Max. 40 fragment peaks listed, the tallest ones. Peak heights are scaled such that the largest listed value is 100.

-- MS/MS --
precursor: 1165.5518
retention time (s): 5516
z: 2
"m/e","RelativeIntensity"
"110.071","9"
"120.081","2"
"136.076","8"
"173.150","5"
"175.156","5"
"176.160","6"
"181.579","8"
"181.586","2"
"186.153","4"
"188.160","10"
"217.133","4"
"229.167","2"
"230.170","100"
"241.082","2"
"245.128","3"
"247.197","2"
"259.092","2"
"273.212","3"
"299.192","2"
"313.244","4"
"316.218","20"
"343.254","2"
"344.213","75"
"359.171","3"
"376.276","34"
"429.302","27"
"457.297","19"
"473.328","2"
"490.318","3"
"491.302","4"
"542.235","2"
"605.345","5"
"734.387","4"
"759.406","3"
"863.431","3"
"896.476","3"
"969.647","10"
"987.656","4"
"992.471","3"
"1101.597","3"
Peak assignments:
mz,ion
230.17,tag ion
344.21,b1
376.28,y1
429.30,a2
316.22,a1
457.30,b2
605.35,y3
734.39,y4
217.13,internal PF-CO
491.30,y2
359.17,internal PFN
245.13,internal PF
863.43,y5
992.47,y6
241.08,internal EE-H2O
120.08,immonium F
259.09,internal EE
ID: [+229.1629]-NIPFNNS[+79.9663]IEEEENDK[+229.1629] [secure]
Elemental formula: C91[13C]8H155N22[15N]2O38P
Monoisotopic mass: 2329.0881 Da
Mass error: +0.4 ppm
Share of listed intensity explained: 75%
Backbone bonds with an ion: 8 of 14
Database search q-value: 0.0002
Protein match: CID domain-containing protein (PF3D7_1140800, Q8IHV7)
Location: 391-405
Organism: Plasmodium falciparum
Measured neutral mass: 2329.089 Da

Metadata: This sample is of Plasmodium falciparum 3D7 origin. The digesting enzyme was trypsin. Recorded with HCD fragmentation (instrument: Orbitrap Eclipse).